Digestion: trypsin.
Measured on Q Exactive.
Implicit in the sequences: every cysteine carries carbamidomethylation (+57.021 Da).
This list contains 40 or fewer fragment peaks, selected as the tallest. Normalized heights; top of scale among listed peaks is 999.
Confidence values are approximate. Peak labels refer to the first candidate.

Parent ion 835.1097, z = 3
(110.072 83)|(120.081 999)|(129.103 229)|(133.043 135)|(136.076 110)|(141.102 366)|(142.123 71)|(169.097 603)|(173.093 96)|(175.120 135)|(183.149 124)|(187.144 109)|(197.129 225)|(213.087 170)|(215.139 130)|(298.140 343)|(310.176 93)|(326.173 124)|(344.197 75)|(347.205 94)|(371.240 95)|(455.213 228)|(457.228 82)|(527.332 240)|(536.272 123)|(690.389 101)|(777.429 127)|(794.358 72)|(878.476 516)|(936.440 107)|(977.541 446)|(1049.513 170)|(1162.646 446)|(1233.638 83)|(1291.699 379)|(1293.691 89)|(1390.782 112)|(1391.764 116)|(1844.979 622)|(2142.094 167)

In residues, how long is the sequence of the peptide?
23 residues.

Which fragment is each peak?
y1 (175.120), y5 (527.332), y6 (690.389), y7 (777.429), y8 (878.476), y9 (977.541), y11 (1162.646), y12 (1291.699), y13 (1390.782), y17 (1844.979), y20 (2142.094), b2 (215.139), b2-H2O (197.129), b3-H2O (344.197), a2 (187.144), int PA-CO (141.102), int PA (169.097), int PD (213.087), int PAE (298.140), int PDL (326.173), int EPDL (455.213), int DLEV (457.228), immonium F (120.081), immonium Y (136.076)

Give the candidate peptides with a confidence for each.
* LTFPAEPDLEVEGKVTSYPAIAR - 99%